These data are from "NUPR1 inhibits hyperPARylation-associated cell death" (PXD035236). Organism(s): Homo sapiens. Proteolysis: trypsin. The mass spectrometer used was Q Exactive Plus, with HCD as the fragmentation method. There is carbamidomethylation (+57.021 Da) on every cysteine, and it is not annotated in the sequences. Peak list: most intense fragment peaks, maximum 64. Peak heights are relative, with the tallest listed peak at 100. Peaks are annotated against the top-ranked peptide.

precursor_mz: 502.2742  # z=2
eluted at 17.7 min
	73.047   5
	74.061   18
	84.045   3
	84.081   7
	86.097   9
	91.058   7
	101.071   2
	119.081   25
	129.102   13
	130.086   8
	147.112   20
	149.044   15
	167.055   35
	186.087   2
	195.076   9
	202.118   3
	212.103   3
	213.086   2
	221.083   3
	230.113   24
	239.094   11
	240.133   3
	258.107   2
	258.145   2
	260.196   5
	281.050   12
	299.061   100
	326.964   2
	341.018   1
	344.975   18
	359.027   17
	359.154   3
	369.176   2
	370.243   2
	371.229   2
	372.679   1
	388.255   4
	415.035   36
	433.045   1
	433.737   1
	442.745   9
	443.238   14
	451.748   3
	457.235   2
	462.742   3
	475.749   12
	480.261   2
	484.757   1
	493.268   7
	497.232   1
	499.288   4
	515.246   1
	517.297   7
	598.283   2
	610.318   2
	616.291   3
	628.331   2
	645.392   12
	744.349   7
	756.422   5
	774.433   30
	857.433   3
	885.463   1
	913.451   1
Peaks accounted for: y1 +K 147.112 | y2 +I 260.196 | y3 +Q 388.255 | y4 +E 517.297 | y5 +K 645.392 | y6 +E 774.433 | y7++ +Q 451.748 | b2 +TQ 230.113 | b3 +E 359.154 | b5 +KE 616.291 | b6 +Q 744.349 | b6++ 372.679 | b7 +I 857.433 | y1-H2O 129.102 | y1-NH3 130.086 | y3-H2O 370.243 | y3-NH3 371.229 | y4-H2O 499.288 | y6-H2O 756.422 | y7-NH3 885.463 | y7-H2O++ 442.745 | y7-NH3++ 443.238 | b2-H2O 212.103 | b2-NH3 213.086 | b5-H2O 598.283 | a1 74.061 | a2 202.118 | precursor-H2O++ 493.268 | QEKE internal 515.246 | E-H2O immonium 84.045 | K-NH3 immonium 84.081 | L/I immonium 86.097 | Q immonium 101.071
Proposed sequence: TQEKEQIK 99%
PTMs: none; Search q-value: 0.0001; Protein match: Keratin, type II cytoskeletal 8 (KRT8, P05787); Residues: 89-96; Organism: Homo sapiens